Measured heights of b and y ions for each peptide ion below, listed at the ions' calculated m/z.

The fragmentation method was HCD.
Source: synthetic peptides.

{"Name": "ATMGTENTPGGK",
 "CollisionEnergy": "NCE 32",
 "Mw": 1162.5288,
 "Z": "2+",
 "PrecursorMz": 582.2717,
 "mass": [147.1128, 173.0921, 204.1343, 261.1557, 304.1326, 351.6745, 358.2085, 361.1540, 402.1983, 430.7090, 459.2562, 462.2017, 496.2293, 546.7531, 573.2991, 591.2443, 702.3417, 705.2872, 803.3893, 806.3349, 860.4108, 991.4513, 1092.4990],
 "ab": [2, 35, 6, 8, 1, 1, 97, 4, 4, 1, 14, 1, 14, 3, 23, 1, 25, 1, 24, 1, 100, 36, 1],
 "annotation": ["y1+", "b2+", "y2+", "y3+", "b3+", "y7++", "y4+", "b4+", "y8++", "y9++", "y5+", "b5+", "y10++", "y11++", "y6+", "b6+", "y7+", "b7+", "y8+", "b8+", "y9+", "y10+", "y11+"]}

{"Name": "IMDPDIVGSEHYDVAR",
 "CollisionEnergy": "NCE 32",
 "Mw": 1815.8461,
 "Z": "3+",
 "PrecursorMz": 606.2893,
 "mass": [175.1190, 245.1318, 246.1561, 345.2245, 360.1588, 380.6905, 460.2514, 517.2385, 566.7727, 572.2385, 623.3148, 680.8282, 729.3546, 760.3737, 786.8681, 852.3883, 889.4163, 976.4483, 1033.4697, 1132.5382, 1245.6222],
 "ab": [20, 18, 6, 15, 13, 7, 7, 28, 40, 8, 47, 20, 79, 26, 22, 7, 11, 22, 100, 68, 11],
 "annotation": ["y1+", "b2+", "y2+", "y3+", "b3+", "y6++", "y4+", "y9++", "y10++", "b5+", "y5+", "y12++", "y13++", "y6+", "y14++", "y15++", "y7+", "y8+", "y9+", "y10+", "y11+"]}

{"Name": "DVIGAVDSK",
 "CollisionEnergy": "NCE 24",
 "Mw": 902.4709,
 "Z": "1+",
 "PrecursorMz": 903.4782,
 "mass": [349.1718, 448.2402, 456.2453, 555.3137, 576.2988, 670.3406, 689.3828],
 "ab": [58, 35, 100, 37, 74, 59, 42],
 "annotation": ["y3+", "y4+", "b5+", "b6+", "y6+", "b7+", "y7+"]}

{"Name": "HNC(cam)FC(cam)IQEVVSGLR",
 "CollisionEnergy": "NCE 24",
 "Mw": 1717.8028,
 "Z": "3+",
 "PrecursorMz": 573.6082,
 "mass": [175.1190, 252.1091, 266.1661, 280.1077, 288.2030, 315.7003, 345.2245, 360.1230, 380.2216, 412.1398, 416.6651, 432.2565, 444.2509, 480.6944, 500.7929, 531.3250, 545.2157, 559.2082, 594.7499, 630.3933, 644.2841, 687.8001, 719.2388, 759.4359, 832.3229, 887.4945, 960.3815, 1000.5786, 1089.4241, 1188.4924],
 "ab": [13, 2, 5, 6, 3, 4, 16, 34, 2, 5, 20, 57, 5, 13, 4, 100, 50, 20, 11, 52, 3, 2, 64, 70, 46, 32, 13, 4, 28, 8],
 "annotation": ["y1+", "b2+", "y5++", "b4++", "y2+", "y6++", "y3+", "b5++", "y7++", "b3+", "b6++", "y4+", "y8++", "b7++", "y9++", "y5+", "b8++", "b4+", "b9++", "y6+", "b10++", "b11++", "b5+", "y7+", "b6+", "y8+", "b7+", "y9+", "b8+", "b9+"]}

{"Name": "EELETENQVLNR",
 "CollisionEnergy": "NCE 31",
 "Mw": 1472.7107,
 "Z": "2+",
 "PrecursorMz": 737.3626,
 "mass": [175.1190, 259.0925, 289.1619, 372.1765, 402.2459, 501.2191, 501.3144, 602.2668, 629.3729, 743.4158, 872.4584, 973.5061, 1102.5487, 1215.6328],
 "ab": [19, 55, 27, 9, 39, 5, 24, 3, 17, 47, 46, 100, 59, 30],
 "annotation": ["y1+", "b2+", "y2+", "b3+", "y3+", "b4+", "y4+", "b5+", "y5+", "y6+", "y7+", "y8+", "y9+", "y10+"]}

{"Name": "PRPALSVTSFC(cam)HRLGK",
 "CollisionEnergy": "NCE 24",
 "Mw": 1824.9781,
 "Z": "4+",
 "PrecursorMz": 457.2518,
 "mass": [147.1128, 159.1128, 211.6292, 268.1712, 311.6872, 361.2214, 369.1906, 402.2134, 411.7452, 422.2510, 431.2240, 459.2423, 473.3195, 502.7584, 524.9487, 535.3351, 553.2822, 560.6315, 602.8164, 610.3784, 622.3671, 646.3324, 702.8745, 721.4355, 770.4090],
 "ab": [7, 4, 1, 6, 8, 3, 7, 2, 3, 14, 7, 8, 2, 17, 3, 12, 100, 2, 19, 1, 14, 30, 2, 5, 2],
 "annotation": ["y1+", "y3++", "b4++", "b5++", "b6++", "b7++", "y9+++", "y10+++", "b8++", "b4+", "y11+++", "y7++", "y4+", "y8++", "y14+++", "b5+", "y9++", "b15+++", "y10++", "y5+", "b6+", "y11++", "y12++", "b7+", "y6+"]}